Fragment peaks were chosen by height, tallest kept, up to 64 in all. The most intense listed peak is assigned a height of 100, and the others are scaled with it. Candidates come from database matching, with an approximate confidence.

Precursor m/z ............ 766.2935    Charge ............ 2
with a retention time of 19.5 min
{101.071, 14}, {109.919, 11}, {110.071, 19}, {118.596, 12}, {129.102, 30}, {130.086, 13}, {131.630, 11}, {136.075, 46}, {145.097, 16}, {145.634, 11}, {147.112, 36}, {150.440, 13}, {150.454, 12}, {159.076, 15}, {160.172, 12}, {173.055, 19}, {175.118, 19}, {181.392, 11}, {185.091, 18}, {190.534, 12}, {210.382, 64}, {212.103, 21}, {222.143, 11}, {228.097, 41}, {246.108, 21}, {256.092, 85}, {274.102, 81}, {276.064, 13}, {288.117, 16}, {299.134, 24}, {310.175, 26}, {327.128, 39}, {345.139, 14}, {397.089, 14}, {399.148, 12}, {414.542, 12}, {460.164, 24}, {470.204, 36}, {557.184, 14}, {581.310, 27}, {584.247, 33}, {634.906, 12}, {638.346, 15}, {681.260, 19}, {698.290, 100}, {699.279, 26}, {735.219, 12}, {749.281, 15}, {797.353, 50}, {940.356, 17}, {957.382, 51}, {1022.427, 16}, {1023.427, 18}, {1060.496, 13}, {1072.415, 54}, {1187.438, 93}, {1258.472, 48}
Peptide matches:
1) DGTADDC[Carbamidomethyl]VNNC[Carbamidomethyl]YK - confident
Theoretical neutral mass: 1530.5715 Da | Precursor mass error: +0.6 ppm | Matched intensity: 65% | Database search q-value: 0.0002 | Observed mass: 1530.572 Da | Order not shown by the fragments: D1-G2
Fragment annotation: 147.112 is y1+ +K | 310.175 is y2+ +Y | 470.204 is y3+ +C[Carbamidomethyl] | 584.247 is y4+ +N | 698.290 is y5+ +N | 797.353 is y6+ +V | 957.382 is y7+ +C[Carbamidomethyl] | 1072.415 is y8+ +D | 1187.438 is y9+ +D | 1258.472 is y10+ +A | 173.055 is b2+ +DG | 274.102 is b3+ +T | 345.139 is b4+ +A | 460.164 is b5+ +D | 735.219 is b7+ +DC[Carbamidomethyl] | 129.102 is y1-H2O+ | 130.086 is y1-NH3+ | 681.260 is y5-NH3+ | 940.356 is y7-NH3+ | 256.092 is b3-H2O+ | 327.128 is b4-H2O+ | 557.184 is b6-H2O+ | 246.108 is a3+ | 159.076 is int GT | 276.064 is int DC[Carbamidomethyl] | 288.117 is int TAD | 136.075 is immonium Y

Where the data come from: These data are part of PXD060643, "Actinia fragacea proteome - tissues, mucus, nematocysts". In terms of species, the sample is from Actinia fragacea. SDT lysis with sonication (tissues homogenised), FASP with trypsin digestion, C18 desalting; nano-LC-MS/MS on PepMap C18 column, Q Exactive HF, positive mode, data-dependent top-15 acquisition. Enzyme used for proteolysis: trypsin. The measurements were made on Q Exactive HF.